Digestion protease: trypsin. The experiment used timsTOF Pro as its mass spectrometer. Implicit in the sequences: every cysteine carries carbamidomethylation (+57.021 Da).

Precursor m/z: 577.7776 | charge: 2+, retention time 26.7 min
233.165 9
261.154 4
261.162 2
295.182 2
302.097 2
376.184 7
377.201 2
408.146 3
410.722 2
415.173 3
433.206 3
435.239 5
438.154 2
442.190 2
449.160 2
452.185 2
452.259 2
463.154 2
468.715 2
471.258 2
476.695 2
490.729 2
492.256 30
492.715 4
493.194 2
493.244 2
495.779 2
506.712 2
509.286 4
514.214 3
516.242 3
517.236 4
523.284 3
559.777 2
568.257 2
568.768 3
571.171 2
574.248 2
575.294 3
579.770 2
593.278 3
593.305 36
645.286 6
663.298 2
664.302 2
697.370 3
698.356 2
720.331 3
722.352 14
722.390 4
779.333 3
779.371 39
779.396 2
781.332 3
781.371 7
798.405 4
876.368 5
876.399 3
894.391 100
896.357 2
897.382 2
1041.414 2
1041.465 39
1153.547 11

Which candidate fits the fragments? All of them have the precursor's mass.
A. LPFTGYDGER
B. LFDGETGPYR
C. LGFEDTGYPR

B, peptide LFDGETGPYR. Ion types: b and y; matched: 1 for A, 12 for B and 7 for C.

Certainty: high, 99%
Annotation:
a2	233.165
b2	261.162
int. DGE	302.097
b3	376.184
b4	433.206
y3	435.239
y4	492.256
precursor-18(2+)	568.768
y5-18	575.294
y5	593.305
b6-18	645.286
b6	663.298
b7	720.331
y6	722.352
y7	779.371
y8-18	876.399
y8	894.391
y9	1041.465